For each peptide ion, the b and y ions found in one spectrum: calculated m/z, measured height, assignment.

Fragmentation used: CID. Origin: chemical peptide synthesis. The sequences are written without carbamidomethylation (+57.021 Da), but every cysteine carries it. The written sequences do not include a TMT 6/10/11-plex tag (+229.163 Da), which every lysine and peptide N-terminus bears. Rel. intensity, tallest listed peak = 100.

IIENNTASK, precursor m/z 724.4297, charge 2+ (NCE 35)
(343.254,55) (b1)
(375.221,2) (y5^2)
(376.276,30) (y1)
(456.338,36) (b2)
(463.308,34) (y2)
(534.345,27) (y3)
(553.306,1) (y8^2)
(585.381,51) (b3)
(635.393,28) (y4)
(699.424,22) (b4)
(749.435,24) (y5)
(813.467,17) (b5)
(863.478,67) (y6)
(914.514,26) (b6)
(985.552,24) (b7)
(992.521,62) (y7)
(1072.584,25) (b8)
(1105.605,100) (y8)

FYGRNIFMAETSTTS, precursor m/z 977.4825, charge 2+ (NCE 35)
(377.239,7) (b1)
(496.225,1) (y5)
(540.302,6) (b2)
(564.314,12) (b7^2)
(597.323,2) (b3)
(629.834,23) (b8^2)
(665.352,26) (b9^2)
(696.305,1) (y7)
(729.874,100) (b10^2)
(753.424,6) (b4)
(780.398,59) (b11^2)
(789.367,3) (y14^2)
(823.914,32) (b12^2)
(827.345,3) (y8)
(867.467,16) (b5)
(874.437,39) (b13^2)
(924.961,29) (b14^2)
(980.552,5) (b6)
(1127.620,21) (b7)
(1258.660,23) (b8)
(1329.698,20) (b9)
(1357.642,2) (y12)
(1414.663,7) (y13)
(1458.740,21) (b10)
(1559.788,8) (b11)
(1577.726,9) (y14)
(1646.820,4) (b12)
(1747.868,2) (b13)

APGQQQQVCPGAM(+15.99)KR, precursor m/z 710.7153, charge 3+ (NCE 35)
(301.207,60) (b1)
(583.340,20) (b4)
(904.524,20) (y6)
(915.469,100) (y14^2)

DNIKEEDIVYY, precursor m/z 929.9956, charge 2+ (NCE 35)
(345.197,3) (b1)
(459.240,1) (b2)
(529.816,5) (b5^2)
(572.324,1) (b3)
(594.337,3) (b6^2)
(651.851,100) (b7^2)
(708.393,66) (b8^2)
(757.901,88) (y10^2)
(839.459,32) (b10^2)
(930.409,1) (y7)
(1058.625,1) (b5)
(1187.667,1) (b6)
(1287.667,2) (y8)
(1302.694,3) (b7)
(1415.778,2) (b8)
(1514.847,4) (b9)

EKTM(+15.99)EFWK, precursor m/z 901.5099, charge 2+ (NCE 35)
(359.213,12) (b1)
(376.276,64) (y1)
(482.781,2) (b4^2)
(547.302,2) (b5^2)
(562.355,54) (y2)
(620.836,10) (b6^2)
(709.423,100) (y3)
(713.876,18) (b7^2)
(716.471,29) (b2)
(722.407,74) (y7^2)
(817.518,23) (b3)
(838.466,19) (y4)
(964.554,10) (b4)
(985.501,13) (y5)
(1086.549,19) (y6)
(1093.596,50) (b5)
(1240.665,32) (b6)
(1426.744,45) (b7)
(1443.807,20) (y7)

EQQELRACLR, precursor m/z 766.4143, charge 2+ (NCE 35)
(288.203,4) (y2)
(359.213,22) (b1)
(394.732,1) (y6^2)
(448.234,4) (y3)
(459.253,3) (y7^2)
(487.271,10) (b2)
(507.283,9) (b6^2)
(519.271,23) (y4)
(523.282,3) (y8^2)
(542.801,4) (b7^2)
(587.311,100) (y9^2)
(615.330,22) (b3)
(622.816,14) (b8^2)
(675.372,6) (y5)
(679.358,36) (b9^2)
(744.373,85) (b4)
(788.456,22) (y6)
(857.457,14) (b5)
(917.499,5) (y7)
(1013.558,13) (b6)
(1045.557,2) (y8)
(1084.595,4) (b7)
(1173.616,7) (y9)
(1244.625,3) (b8)
(1357.710,21) (b9)

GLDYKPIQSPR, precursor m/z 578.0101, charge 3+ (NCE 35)
(359.204,1) (y3)
(400.276,1) (b2)
(487.262,1) (y4)
(515.303,46) (b3)
(518.316,23) (b5^2)
(527.832,1) (y7^2)
(566.842,2) (b6^2)
(600.346,2) (y5)
(609.364,100) (y8^2)
(623.384,8) (b7^2)
(666.877,3) (y9^2)
(678.366,1) (b4)
(687.413,12) (b8^2)
(697.399,9) (y6)
(723.419,2) (y10^2)
(730.929,10) (b9^2)
(779.456,4) (b10^2)

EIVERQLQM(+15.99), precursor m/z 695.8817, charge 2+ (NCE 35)
(294.112,2) (y2)
(359.213,18) (b1)
(428.758,4) (b5^2)
(472.297,13) (b2)
(492.787,7) (b6^2)
(535.254,6) (y4)
(549.329,13) (b7^2)
(571.365,19) (b3)
(613.359,100) (b8^2)
(700.408,9) (b4)
(820.398,6) (y6)
(856.509,8) (b5)
(919.467,16) (y7)
(984.568,3) (b6)
(1032.551,16) (y8)
(1097.652,11) (b7)
(1225.710,5) (b8)

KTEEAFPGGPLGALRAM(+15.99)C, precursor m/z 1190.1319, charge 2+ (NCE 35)
(502.754,1) (y9^2)
(553.222,2) (y4)
(559.776,7) (y11^2)
(587.428,33) (b1)
(666.306,4) (y5)
(688.476,7) (b2)
(736.911,1) (b10^2)
(737.343,2) (y6)
(793.453,4) (b11^2)
(794.365,5) (y7)
(817.518,28) (b3)
(821.964,4) (b12^2)
(846.398,1) (y16^2)
(857.482,9) (b13^2)
(896.921,1) (y17^2)
(907.449,3) (y8)
(914.024,4) (b14^2)
(946.561,46) (b4)
(992.075,44) (b15^2)
(1004.502,6) (y9)
(1017.598,42) (b5)
(1027.594,26) (b16^2)
(1061.523,11) (y10)
(1101.111,30) (b17^2)
(1118.545,9) (y11)
(1164.667,100) (b6)
(1215.597,39) (y12)
(1261.719,4) (b7)
(1318.741,10) (b8)
(1362.666,12) (y13)
(1375.762,9) (b9)
(1433.703,20) (y14)
(1472.815,1) (b10)
(1562.745,14) (y15)
(1585.899,9) (b11)
(1642.921,3) (b12)
(1691.788,2) (y16)
(1713.958,4) (b13)
(1792.836,10) (y17)
(1827.042,6) (b14)

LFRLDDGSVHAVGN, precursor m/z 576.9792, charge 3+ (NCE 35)
(190.082,3) (y2)
(289.151,6) (y3)
(343.254,3) (b1)
(360.188,6) (y4)
(437.771,29) (b5^2)
(485.715,3) (y10^2)
(490.323,6) (b2)
(495.285,40) (b6^2)
(497.247,9) (y5)
(523.795,9) (b7^2)
(542.257,6) (y11^2)
(567.311,17) (b8^2)
(616.845,91) (b9^2)
(685.375,100) (b10^2)
(693.842,6) (y13^2)
(720.893,83) (b11^2)
(740.369,9) (y8)
(770.428,14) (b12^2)
(798.938,6) (b13^2)
(855.396,3) (y9)

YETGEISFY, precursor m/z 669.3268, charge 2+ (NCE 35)
(329.150,38) (y2)
(416.182,38) (y3)
(522.276,12) (b2)
(529.266,19) (y4)
(623.324,6) (b3)
(809.388,44) (b5)
(816.377,6) (y7)
(922.472,100) (b6)
(1009.504,75) (b7)
(1156.572,19) (b8)